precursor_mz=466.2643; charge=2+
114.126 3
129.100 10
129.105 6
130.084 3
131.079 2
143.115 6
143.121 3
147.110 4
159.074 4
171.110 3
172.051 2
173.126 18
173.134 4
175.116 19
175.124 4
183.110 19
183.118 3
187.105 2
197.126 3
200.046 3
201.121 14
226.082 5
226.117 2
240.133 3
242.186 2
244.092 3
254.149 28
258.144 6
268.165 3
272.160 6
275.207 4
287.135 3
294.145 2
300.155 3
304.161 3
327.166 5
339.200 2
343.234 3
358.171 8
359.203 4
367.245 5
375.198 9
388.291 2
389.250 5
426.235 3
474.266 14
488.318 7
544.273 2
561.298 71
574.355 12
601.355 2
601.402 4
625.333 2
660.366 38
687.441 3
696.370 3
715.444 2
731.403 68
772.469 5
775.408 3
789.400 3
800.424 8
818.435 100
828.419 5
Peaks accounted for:
y1	175.116
y2	304.161
y3	375.198
y4	474.266
y5	561.298
y6	660.366
y7	731.403
y8	818.435
b2	201.121
b3	272.160
y2-NH3	287.135
y3-NH3	358.171
y5-NH3	544.273
y8-H2O	800.424
b2-H2O	183.110
b3-H2O	254.149
a2	173.126
internal-AV	171.110
internal-SAV-H2O	240.133
internal-SAV	258.144
internal-VAE	300.155
Peptide call: ISAVSVAER
Match confidence: 0.70
Not ruled out: ISAVSVAQ(deam)R - 0.20
Different peptides fit this precursor.
Neutral mass: 930.514 Da

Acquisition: Organism(s): Homo sapiens. Digestion: trypsin. The technique used to fragment the peptides was HCD.